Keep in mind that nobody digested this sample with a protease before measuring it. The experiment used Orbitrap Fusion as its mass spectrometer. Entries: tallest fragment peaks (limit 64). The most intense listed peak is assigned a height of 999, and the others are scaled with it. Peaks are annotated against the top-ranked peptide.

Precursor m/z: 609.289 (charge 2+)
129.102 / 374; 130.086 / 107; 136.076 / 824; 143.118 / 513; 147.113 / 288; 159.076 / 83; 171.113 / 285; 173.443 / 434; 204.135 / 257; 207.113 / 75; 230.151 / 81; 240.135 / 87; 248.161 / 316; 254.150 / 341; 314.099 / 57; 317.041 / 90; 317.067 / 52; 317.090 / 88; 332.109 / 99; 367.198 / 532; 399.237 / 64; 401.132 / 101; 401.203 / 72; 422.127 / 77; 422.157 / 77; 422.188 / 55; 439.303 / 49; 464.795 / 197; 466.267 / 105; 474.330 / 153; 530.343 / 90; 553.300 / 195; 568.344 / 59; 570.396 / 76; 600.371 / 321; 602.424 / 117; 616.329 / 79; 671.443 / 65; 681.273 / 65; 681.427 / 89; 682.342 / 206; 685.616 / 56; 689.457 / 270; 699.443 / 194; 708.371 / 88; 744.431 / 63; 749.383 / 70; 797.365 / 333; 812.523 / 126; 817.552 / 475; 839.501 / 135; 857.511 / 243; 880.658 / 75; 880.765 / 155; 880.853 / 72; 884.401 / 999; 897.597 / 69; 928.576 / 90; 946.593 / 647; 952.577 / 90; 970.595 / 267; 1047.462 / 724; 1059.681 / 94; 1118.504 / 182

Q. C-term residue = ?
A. That is lysine (K).

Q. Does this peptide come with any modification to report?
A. None.

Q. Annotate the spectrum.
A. 147.113 y1 +K | 204.135 y2 +G | 367.198 y3 +Y | 466.267 y4 +V | 553.300 y5 +S | 682.342 y6 +E | 797.365 y7 +D | 884.401 y8 +S | 1047.462 y9 +Y | 1118.504 y10 +A | 171.113 b2 +VA | 129.102 y1-H2O | 130.086 y1-NH3 | 143.118 a2 | 314.099 SDE-H2O internal | 332.109 SDE internal | 136.076 immonium Y

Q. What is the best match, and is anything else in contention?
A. VAYSDESVYGK
Assignment confidence: 0.99
Probable co-eluting peptide: GTIEKSKLITK (2+), giving 159.076 b2 | 248.161 y2 | 401.203 b4 | 474.330 y4 | 602.424 y5 | 616.329 b6 | 689.457 y6 | 744.431 b7 | 817.552 y7 | 857.511 b8 | 946.593 y8 | 970.595 b9 | 1059.681 y9